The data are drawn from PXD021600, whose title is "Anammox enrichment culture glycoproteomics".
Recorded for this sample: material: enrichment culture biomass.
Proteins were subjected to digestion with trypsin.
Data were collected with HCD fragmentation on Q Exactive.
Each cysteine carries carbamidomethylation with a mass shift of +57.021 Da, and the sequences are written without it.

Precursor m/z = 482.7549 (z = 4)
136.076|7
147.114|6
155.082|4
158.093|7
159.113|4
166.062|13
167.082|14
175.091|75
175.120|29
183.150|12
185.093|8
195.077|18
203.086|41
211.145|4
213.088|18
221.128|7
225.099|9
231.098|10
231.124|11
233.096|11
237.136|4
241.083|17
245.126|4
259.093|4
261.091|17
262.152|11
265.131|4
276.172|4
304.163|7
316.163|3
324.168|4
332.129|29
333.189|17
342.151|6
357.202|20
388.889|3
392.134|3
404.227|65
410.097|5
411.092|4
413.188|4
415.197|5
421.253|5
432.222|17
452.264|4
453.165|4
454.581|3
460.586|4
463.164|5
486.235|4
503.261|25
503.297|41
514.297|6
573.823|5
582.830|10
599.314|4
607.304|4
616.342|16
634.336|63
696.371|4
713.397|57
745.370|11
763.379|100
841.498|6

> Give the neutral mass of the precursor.
Multiplying (m/z − 1.00728) by 4 gives a neutral mass of 1926.990 Da.

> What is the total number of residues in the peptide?
16 residues long.

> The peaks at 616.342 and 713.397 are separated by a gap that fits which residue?
The spacing comes out at 97.055. That corresponds to proline (P), residue mass 97.053.

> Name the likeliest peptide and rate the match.
EEETFKHSVKPLAQER
Match probability: 99%

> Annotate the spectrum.
y6+: 713.397
y1+: 175.120
y4+: 503.261
y6++: 357.202
b2-H2O+: 241.083
y3+: 432.222
y5+: 616.342
y10++: 582.830
a2+: 231.098
y1-NH3+: 158.093
y2+: 304.163
y7+: 841.498
y9++: 514.297
y3-NH3+: 415.197
y7++: 421.253
y10-H2O++: 573.823
internal KHSV: 452.264
y5-NH3+: 599.314
internal HSV: 324.168
y4-NH3+: 486.235
b2+: 259.093
y6-NH3+: 696.371
y10+++: 388.889

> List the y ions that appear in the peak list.
y1, y2, y3, y4, y5, y6, y7, y9 and y10.